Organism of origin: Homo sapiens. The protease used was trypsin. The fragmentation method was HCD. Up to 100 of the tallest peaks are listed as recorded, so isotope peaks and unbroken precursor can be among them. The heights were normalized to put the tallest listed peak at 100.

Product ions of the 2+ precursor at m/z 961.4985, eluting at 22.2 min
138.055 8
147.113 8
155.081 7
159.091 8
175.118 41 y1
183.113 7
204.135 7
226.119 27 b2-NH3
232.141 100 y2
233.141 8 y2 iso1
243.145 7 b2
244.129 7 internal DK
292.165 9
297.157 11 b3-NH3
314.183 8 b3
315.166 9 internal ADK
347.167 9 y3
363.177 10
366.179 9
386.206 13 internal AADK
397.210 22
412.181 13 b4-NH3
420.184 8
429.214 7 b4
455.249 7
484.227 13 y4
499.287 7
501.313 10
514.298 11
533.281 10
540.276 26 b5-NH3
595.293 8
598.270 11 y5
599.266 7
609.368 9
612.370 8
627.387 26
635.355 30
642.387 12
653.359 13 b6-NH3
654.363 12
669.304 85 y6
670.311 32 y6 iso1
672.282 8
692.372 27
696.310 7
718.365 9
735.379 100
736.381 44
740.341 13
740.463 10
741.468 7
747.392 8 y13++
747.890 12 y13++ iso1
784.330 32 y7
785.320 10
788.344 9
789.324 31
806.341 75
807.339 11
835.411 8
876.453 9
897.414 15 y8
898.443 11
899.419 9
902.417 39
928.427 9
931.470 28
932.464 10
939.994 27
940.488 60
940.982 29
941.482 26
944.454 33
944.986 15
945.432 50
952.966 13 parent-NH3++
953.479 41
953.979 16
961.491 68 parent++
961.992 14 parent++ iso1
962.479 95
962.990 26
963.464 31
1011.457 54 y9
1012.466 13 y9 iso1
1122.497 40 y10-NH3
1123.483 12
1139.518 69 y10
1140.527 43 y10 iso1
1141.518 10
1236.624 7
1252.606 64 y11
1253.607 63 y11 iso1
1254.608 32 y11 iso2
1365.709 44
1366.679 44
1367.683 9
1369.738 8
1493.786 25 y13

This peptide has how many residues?
A total of 17 residues.

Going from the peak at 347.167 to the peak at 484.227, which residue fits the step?
The gap amounts to 137.060; the matching residue is histidine (H) at residue mass 137.059.

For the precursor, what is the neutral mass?
1920.982 Da, where the mass equals 2 times (m/z − 1.00728).

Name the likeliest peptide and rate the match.
(+43.01)-KAADKLIQNLDANHDGR (confidence 0.99)

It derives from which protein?
Protein S100-A16 (S100A16, Q96FQ6), residues 57 to 73.